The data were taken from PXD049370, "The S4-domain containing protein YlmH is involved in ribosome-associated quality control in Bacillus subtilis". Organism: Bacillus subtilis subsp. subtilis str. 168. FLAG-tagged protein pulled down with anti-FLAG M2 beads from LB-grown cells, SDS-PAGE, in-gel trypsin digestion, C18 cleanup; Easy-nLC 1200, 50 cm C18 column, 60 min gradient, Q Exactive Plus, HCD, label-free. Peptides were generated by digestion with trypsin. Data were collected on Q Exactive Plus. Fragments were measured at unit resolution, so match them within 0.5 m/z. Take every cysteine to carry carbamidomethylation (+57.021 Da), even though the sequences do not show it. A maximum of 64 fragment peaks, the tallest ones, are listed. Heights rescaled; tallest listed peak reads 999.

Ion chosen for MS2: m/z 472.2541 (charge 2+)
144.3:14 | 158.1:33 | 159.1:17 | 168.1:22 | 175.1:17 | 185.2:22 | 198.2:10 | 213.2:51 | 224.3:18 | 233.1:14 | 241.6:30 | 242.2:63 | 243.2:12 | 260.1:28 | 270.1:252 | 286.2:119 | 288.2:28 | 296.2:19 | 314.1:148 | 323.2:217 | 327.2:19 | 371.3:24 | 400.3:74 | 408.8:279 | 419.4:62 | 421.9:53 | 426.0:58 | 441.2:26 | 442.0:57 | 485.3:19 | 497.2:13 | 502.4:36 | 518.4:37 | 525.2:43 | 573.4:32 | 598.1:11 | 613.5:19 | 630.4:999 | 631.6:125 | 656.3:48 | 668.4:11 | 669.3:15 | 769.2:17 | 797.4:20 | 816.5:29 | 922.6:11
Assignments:
  502.4 y4
  573.4 y5
  630.4 y6
  816.5 y7
  408.8 y7²⁺
  314.1 b2
  442.0 b4
  286.2 a2
  631.6 y6+i
Best hit: (+26)-TWGANLQK
Match confidence: probable
Other candidates: nothing close
Theoretical neutral mass: 942.4923 Da; Mass error: +1.4 ppm; Explained intensity: 56%; Backbone bonds with an ion: 4 of 7; Organism: Bacillus subtilis; Order not shown by the fragments: N5-K8